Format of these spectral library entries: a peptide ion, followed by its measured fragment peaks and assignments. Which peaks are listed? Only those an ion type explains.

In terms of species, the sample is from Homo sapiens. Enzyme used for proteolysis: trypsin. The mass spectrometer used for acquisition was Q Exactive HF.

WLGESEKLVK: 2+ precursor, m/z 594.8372
* 102.056 | 38 "imm. E"
* 129.102 | 644 "y1-H2O"
* 130.087 | 280 "y1-NH3"
* 147.113 | 358 "y1"
* 159.092 | 955 "imm. W"
* 246.181 | 55 "y2"
* 272.176 | 999 "a2"
* 300.170 | 61 "b2"
* 341.255 | 69 "y3-H2O"
* 359.264 | 73 "y3"
* 403.145 | 78 "internal GESE"
* 458.260 | 49 "internal SEKL"
* 487.362 | 75 "y4"
* 586.319 | 52 "p-NH3²⁺"
* 703.434 | 91 "y6"
* 889.499 | 621 "y8"
* 1002.579 | 167 "y9"
Posterior probability: 0.99

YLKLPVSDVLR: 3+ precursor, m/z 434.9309
* 136.075 | 923 "imm. Y"
* 175.118 | 311 "y1"
* 249.159 | 257 "a2"
* 387.270 | 625 "y3"
* 502.299 | 218 "y4"
* 518.333 | 258 "b4"
* 589.334 | 999 "y5"
* 785.453 | 238 "y7"
Posterior probability: 0.99

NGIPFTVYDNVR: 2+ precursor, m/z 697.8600
* 120.081 | 252 "imm. F"
* 136.076 | 134 "imm. Y"
* 144.076 | 41 "a2"
* 172.072 | 578 "b2"
* 175.119 | 214 "y1"
* 201.124 | 55 "internal TV"
* 217.134 | 160 "internal PF-CO"
* 245.128 | 48 "internal PF"
* 257.161 | 72 "a3"
* 268.129 | 63 "b3-NH3"
* 274.188 | 70 "y2"
* 285.156 | 379 "b3"
* 388.230 | 84 "y3"
* 546.775 | 54 "y9-H2O²⁺"
* 666.317 | 80 "y5"
* 765.391 | 64 "y6"
* 866.433 | 210 "y7"
* 1013.497 | 63 "y8"
* 1093.535 | 45 "y9-NH3"
* 1110.560 | 999 "y9"
Posterior probability: 0.99

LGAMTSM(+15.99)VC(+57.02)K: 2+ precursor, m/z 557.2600
* 129.102 | 999 "y1-H2O"
* 130.087 | 185 "y1-NH3"
* 143.118 | 106 "a2"
* 147.113 | 396 "y1"
* 171.113 | 645 "b2"
* 242.149 | 189 "b3"
* 307.145 | 366 "y2"
* 406.211 | 104 "y3"
* 640.274 | 122 "y5"
* 741.327 | 386 "y6"
* 872.375 | 117 "y7"
* 1000.439 | 128 "y9"
Posterior probability: 0.99